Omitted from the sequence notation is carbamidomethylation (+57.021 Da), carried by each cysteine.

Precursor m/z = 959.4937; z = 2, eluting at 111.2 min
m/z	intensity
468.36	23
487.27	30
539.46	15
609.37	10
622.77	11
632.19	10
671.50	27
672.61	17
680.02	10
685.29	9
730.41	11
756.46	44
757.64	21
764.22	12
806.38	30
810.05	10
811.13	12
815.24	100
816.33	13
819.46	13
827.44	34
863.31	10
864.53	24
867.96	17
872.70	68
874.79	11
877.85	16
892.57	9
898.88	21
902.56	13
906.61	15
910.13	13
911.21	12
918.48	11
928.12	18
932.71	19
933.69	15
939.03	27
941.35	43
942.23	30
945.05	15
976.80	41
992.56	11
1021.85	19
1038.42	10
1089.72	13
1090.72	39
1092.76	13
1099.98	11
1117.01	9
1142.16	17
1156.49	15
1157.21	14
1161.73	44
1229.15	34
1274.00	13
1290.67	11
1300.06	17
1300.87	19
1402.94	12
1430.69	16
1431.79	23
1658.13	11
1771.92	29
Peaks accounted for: y15++ (815.24), y16++ (872.70), y11 (1161.73), y9 (976.80), y10 (1090.72), y4 (487.27), b16 (1771.92), y6 (671.50), b13 (1431.79), y8-NH3 (902.56), y12 (1290.67)
Candidates: {"(carb)-MDPLQEANGTFALNLLK": 0.80}
Observed mass: 1916.973 Da

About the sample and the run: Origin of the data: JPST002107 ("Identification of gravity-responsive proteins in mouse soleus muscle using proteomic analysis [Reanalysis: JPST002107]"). The sample comes from Mus musculus. Peptides were generated by digestion with trypsin. The instrument was LTQ Orbitrap Elite, and the fragmentation method was CID. MS2 resolution: low (0.5 m/z tolerance).